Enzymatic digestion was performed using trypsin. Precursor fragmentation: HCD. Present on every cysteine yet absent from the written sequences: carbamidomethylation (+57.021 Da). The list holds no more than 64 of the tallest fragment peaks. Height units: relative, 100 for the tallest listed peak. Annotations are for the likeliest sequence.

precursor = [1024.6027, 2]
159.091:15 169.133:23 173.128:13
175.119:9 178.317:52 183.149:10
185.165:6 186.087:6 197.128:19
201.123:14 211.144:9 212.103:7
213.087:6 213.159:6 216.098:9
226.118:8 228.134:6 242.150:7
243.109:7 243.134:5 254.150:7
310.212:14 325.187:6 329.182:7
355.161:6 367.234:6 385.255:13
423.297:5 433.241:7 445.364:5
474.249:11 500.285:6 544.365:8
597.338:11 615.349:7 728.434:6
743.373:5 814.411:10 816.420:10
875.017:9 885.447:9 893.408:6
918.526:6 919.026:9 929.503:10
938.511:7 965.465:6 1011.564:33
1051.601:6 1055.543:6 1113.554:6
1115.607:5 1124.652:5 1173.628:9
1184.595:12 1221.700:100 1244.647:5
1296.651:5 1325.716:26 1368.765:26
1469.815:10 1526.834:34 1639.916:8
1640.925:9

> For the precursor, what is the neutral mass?
(m/z − 1.00728) × 2 = 2047.191 Da.

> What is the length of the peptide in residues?
Peptide length = 19 residues.

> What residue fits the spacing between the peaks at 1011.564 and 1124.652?
A difference of 113.088 is observed; it matches leucine or isoleucine (L/I), residue mass 113.084.

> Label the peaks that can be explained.
175.119 is y1 | 185.165 is a2 | 213.159 is b2 | 310.212 is b3 | 367.234 is int(PVLG) | 474.249 is y4 | 615.349 is int(PVLGTF) | 918.526 is y17++ | 919.026 is y17++ iso1 | 1011.564 is y9 | 1124.652 is y10 | 1221.700 is y11 | 1368.765 is y12 | 1469.815 is y13 | 1526.834 is y14 | 1639.916 is y15 | 1640.925 is y15 iso1

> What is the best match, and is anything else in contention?
1. LVPVLGTFPLPVEVIPMAR - very strong